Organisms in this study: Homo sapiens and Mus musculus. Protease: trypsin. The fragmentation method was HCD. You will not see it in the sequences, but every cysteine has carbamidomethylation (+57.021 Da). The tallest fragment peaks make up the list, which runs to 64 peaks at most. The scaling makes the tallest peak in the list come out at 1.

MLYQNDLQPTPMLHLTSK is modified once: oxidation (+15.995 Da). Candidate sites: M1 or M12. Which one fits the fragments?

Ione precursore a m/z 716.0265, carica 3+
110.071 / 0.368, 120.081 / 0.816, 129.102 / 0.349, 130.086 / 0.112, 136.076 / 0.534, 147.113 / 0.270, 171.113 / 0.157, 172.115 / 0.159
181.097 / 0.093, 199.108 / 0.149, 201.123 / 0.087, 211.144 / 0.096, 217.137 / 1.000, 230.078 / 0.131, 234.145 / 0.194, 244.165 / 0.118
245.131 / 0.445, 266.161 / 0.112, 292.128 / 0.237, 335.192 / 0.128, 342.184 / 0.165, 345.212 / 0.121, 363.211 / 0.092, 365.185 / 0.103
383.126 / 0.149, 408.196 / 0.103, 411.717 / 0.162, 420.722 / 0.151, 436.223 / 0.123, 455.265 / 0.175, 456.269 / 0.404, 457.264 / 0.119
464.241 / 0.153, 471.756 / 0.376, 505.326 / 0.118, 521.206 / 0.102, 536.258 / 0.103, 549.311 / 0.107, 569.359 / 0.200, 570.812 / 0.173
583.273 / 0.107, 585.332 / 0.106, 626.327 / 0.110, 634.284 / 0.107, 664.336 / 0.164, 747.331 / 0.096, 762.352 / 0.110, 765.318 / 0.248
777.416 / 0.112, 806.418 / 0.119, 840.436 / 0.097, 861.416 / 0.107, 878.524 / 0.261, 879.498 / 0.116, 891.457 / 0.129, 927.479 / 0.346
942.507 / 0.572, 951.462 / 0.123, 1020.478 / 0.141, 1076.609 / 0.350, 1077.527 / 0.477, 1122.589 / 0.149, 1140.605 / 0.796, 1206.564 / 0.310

The site is M12: MLYQNDLQPTPM[+15.9949]LHLTSK. b(2) at 245.131, y(8) at 942.507 and y(10) at 1140.605 can be explained by M12 but not by M1.

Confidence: very strong
Fragment matches: 110.071: imm. H; 129.102: y(1)-H2O; 130.086: y(1)-NH3; 136.076: imm. Y; 147.113: y(1); 171.113: internal-PT-CO; 181.097: internal-PT-H2O; 199.108: internal-PT; 217.137: a(2); 230.078: internal-ND; 234.145: y(2); 245.131: b(2); 292.128: internal-YQ; 335.192: y(3); 408.196: b(3); 471.756: y(8)^2; 536.258: b(4); 570.812: y(10)^2; 585.332: y(5); 626.327: y(11)-NH3^2; 765.318: b(6); 942.507: y(8); 1076.609: y(10)-CH4SO; 1122.589: y(10)-H2O; 1140.605: y(10)